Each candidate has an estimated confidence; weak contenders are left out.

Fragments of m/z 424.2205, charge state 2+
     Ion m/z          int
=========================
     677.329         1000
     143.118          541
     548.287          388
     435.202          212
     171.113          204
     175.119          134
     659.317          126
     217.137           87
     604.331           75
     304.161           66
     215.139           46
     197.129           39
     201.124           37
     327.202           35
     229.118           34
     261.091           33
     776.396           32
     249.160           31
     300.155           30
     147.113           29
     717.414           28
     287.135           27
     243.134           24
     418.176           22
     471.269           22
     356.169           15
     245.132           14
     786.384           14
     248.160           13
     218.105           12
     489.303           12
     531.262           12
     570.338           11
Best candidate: AVELMER
Confidence: confident
Next best: none in contention
PTMs: none
Calculated monoisotopic mass: 846.4269 Da
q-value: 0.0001
Source protein: Cytoskeleton-associated protein 5 (Ckap5, A2AGT5)
Stretches of unproven order: none
Peak labels:
a(2) 143.12
b(2) 171.11
y(1) 175.12
internal VE-CO 201.12
internal EL-CO 215.14
internal LM-CO 217.14
internal VE 229.12
internal EL 243.13
internal LM 245.13
internal ME 261.09
y(2)-NH3 287.14
b(3) 300.16
y(2) 304.16
y(3)-NH3 418.18
y(3) 435.20
y(4)-NH3 531.26
y(4) 548.29
y(5)-H2O 659.32
y(5) 677.33
y(6) 776.40

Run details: Sample source (organism): Mus musculus. The sample: material: RNA pull-down eluate from differentiated neuronal cell lysate; extract: desthiobiotinylated RNA affinity purification. Digestion protease: trypsin. Mass spectrometer: Q Exactive HF. Charge deconvolution was applied to those fragments whose charge was readable.